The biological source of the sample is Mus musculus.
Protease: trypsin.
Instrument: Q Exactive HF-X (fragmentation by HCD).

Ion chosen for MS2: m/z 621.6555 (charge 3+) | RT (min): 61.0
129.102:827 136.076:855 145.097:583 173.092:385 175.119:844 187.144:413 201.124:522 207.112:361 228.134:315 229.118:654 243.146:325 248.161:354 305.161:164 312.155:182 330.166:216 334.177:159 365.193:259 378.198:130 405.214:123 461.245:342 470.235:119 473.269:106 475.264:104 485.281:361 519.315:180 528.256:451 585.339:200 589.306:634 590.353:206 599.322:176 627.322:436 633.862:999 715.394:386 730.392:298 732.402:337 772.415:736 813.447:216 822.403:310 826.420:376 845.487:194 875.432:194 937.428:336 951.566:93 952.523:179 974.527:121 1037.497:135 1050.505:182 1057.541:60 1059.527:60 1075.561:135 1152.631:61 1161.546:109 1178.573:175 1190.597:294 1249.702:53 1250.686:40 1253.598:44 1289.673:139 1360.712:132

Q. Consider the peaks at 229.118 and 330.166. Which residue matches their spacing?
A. Gap 101.048: threonine (T), residue mass 101.048.

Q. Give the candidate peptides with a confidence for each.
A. LDTINKQLDECASAITK (prob. 99%)

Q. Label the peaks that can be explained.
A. 129.102 y1-18, 229.118 b2, 201.124 a2, 248.161 y2, 937.428 y9, 822.403 y8, 330.166 b3, 813.447 b7, 590.353 y6, 875.432 y16^2+, 312.155 b3-18, 1050.505 y10, 519.315 y5, 1178.573 y11, 1161.546 y11-17
Probably mixed in: HNIYVQAINYPTVPRGEELLR (4+), giving 175.119 y1, 365.193 b3, 528.256 b4, 627.322 b5, 826.420 b7